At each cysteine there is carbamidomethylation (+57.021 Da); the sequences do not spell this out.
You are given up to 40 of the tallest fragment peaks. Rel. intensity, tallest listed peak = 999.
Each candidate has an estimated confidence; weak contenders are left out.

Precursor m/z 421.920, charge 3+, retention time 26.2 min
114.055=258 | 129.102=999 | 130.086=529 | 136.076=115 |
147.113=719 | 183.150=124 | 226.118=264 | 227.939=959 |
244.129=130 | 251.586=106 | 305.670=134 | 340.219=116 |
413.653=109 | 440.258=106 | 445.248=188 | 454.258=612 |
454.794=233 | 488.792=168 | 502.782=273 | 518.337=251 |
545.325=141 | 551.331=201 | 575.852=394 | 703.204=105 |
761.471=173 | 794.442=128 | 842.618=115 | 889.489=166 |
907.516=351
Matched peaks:
  147.11 y1 +K
  518.34 y9++
  575.85 y10++ +D
  114.06 b1 +[Acetyl]-A
  305.67 b5++
  907.52 b8 +PIS
  454.26 b8++
  502.78 b9++ +P
  129.10 y1-H2O
  130.09 y1-NH3
  340.22 y3-NH3
  889.49 b8-H2O
  445.25 b8-H2O++
  244.13 internal-DK
  551.33 internal-PRPIS
Peptide candidates:
- [Acetyl]-ADKPRPISPLK: 0.99
Modifications: acetylation on the N-terminus; Monoisotopic mass: 1262.7347 Da; Bond coverage: 6 of 10; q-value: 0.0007; Residues the ladder does not order: K3-R5, P6-S8

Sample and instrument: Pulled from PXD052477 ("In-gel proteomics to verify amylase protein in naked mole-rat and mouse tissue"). The study covers Mus musculus and Heterocephalus glaber. The sample: extract: in-gel tryptic digest. Protein cleavage by trypsin. Instrument = Orbitrap Exploris 480; fragmentation = HCD.